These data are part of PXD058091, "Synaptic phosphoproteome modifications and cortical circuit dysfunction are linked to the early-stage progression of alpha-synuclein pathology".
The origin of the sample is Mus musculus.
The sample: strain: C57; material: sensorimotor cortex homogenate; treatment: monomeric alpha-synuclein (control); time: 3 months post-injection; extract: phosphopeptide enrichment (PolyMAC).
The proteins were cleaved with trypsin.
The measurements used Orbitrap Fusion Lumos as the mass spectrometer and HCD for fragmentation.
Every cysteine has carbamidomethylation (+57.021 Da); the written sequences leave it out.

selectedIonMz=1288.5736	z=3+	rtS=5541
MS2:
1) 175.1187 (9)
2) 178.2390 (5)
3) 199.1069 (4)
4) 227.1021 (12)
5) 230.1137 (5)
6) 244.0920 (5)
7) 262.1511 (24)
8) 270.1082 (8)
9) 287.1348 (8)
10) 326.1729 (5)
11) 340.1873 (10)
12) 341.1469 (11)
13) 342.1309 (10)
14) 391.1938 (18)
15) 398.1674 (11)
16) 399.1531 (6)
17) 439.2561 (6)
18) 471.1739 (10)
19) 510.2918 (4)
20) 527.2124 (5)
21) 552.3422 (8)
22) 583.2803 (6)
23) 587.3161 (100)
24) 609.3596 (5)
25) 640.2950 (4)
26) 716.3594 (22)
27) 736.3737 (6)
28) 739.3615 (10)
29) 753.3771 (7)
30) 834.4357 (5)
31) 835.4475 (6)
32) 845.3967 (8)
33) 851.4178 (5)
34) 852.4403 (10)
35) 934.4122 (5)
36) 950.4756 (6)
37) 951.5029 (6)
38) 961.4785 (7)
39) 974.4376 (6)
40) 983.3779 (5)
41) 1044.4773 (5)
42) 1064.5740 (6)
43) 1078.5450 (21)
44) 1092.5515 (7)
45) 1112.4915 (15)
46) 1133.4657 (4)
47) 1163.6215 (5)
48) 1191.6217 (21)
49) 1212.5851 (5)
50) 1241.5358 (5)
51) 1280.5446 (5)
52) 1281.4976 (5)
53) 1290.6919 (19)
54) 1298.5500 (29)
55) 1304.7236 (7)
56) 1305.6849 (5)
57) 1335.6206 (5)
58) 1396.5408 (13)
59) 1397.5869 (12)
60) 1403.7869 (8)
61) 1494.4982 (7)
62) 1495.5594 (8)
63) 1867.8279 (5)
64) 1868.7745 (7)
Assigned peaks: y1 = 175.1187; int. PE-CO = 199.1069; int. PE = 227.1021; int. DQ = 244.0920; y2 = 262.1511; int. GPD = 270.1082; b3 = 326.1729; int. PEL = 340.1873; int. PDQ = 341.1469; int. PED = 342.1309; y3 = 391.1938; int. GPDQ = 398.1674; int. GPED = 399.1531; b4 = 439.2561; int. PEDE = 471.1739; int. PELLG = 510.2918; b5 = 552.3422; y5 = 587.3161; b6 = 609.3596; y6 = 716.3594; b8 = 835.4475; y7 = 845.3967; b9 = 950.4756; y8 = 974.4376; y17-H3PO4++ = 983.3779; b10 = 1078.5450; b11 = 1191.6217; b12 = 1290.6919; y12-H3PO4 = 1396.5408; b13 = 1403.7869; y12 = 1494.4982
Sequences that fit:
  VPELLGPEDQLVLGPDQPEDEVGES(+79.97)S(+79.97)EEEPVESR 0.90
Calculated monoisotopic mass: 3862.6599 Da
Matched intensity: 64%
Bond coverage: 18 of 33
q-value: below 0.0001
Source protein: Caveolae-associated protein 3 (Cavin3, Q91VJ2)
Residues: 141-174
Precursor neutral mass: 3862.699 Da